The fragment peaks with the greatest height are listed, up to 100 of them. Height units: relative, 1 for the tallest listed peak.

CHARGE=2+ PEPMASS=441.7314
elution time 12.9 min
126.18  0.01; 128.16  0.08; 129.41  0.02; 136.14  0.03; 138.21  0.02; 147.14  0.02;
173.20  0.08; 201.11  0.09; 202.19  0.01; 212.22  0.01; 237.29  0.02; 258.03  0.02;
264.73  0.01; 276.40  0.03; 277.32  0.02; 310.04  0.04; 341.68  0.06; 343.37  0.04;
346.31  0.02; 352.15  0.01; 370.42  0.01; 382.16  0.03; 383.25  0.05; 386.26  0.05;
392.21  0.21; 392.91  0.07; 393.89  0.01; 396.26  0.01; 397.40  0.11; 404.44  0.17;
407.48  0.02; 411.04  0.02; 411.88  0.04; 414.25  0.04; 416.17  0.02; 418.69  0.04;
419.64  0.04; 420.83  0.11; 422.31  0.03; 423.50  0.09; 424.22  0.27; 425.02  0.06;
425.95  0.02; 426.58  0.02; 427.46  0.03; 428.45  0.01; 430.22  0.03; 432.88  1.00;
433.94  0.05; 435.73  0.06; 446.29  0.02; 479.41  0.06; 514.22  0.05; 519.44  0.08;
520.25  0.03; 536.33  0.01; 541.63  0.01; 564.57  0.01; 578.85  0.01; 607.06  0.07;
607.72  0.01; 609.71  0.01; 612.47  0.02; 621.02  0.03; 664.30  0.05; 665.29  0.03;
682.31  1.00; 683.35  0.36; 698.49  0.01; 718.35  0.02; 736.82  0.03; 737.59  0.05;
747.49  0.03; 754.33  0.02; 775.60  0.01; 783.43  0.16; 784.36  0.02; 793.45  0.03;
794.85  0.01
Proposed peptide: VTYDKEK
P(correct): 99%
Could also be: n/a
Formula: C39H63N9O14
Mass error: -1.4 ppm
Matched intensity: 61%
Bonds covered: 5 of 6
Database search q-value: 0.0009
Residues whose order the peaks leave open: K5-E6
Fragment matches:
- imm Y, 136.14
- y1, 147.14
- a2, 173.20
- b2, 201.11
- b3-H2O, 346.31
- y3-H2O, 386.26
- y6(2+), 392.21
- y3, 404.44
- parent-H2O(2+), 432.88
- b4, 479.41
- y4, 519.44
- y4 M+1, 520.25
- y5-H2O, 664.30
- y5, 682.31
- y5 M+1, 683.35
- b6-H2O, 718.35
- y6, 783.43
- y6 M+1, 784.36

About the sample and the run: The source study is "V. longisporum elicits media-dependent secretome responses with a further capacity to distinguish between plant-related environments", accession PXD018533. Sample from Verticillium longisporum. Digestion enzyme: trypsin. MS2 spectra: CID, acquired on LTQ Orbitrap Velos. Fragment tolerance: 0.5 m/z.